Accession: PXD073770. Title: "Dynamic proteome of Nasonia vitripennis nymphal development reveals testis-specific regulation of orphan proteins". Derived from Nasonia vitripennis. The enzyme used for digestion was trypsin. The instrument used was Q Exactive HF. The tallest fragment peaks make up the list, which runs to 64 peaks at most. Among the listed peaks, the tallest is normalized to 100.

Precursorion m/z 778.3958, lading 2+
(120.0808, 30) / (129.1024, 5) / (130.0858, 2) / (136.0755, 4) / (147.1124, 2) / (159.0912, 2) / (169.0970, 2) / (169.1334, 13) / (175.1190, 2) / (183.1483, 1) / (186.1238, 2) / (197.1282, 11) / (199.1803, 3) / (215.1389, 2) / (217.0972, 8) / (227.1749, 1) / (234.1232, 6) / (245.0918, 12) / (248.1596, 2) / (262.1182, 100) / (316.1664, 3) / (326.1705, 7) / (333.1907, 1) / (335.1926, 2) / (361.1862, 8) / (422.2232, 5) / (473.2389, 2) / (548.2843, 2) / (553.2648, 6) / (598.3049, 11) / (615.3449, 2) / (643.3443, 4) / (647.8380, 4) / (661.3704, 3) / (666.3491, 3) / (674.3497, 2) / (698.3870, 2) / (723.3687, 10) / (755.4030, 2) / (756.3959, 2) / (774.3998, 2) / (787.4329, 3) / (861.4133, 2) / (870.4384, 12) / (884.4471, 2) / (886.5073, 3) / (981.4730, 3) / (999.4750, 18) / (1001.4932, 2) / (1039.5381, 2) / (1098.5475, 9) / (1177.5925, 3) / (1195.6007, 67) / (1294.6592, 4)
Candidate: FNVPVEFGLMSSTK (prob. 99%)
Intensity explained: 86%
Cleavages seen: 12 of 13
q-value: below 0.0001
Protein: Apolipophorins (100120378, A0A7M7G5E8)
Order not shown by the fragments: F1-N2
Fragment ions:
147.1124 y1
248.1596 y2
335.1926 y3
422.2232 y4
553.2648 y5
666.3491 y6
723.3687 y7
870.4384 y8
999.4750 y9
1098.5475 y10
1195.6007 y11
598.3049 y11^2
1294.6592 y12
647.8380 y12^2
262.1182 b2
361.1862 b3
129.1024 y1-H2O
130.0858 y1-NH3
981.4730 y9-H2O
1177.5925 y11-H2O
245.0918 b2-NH3
234.1232 a2
333.1907 a3
169.1334 int(VP-CO)
197.1282 int(VP)
326.1705 int(PVE)
473.2389 int(PVEF)
643.3443 int(PVEFGL)
120.0808 imm(F)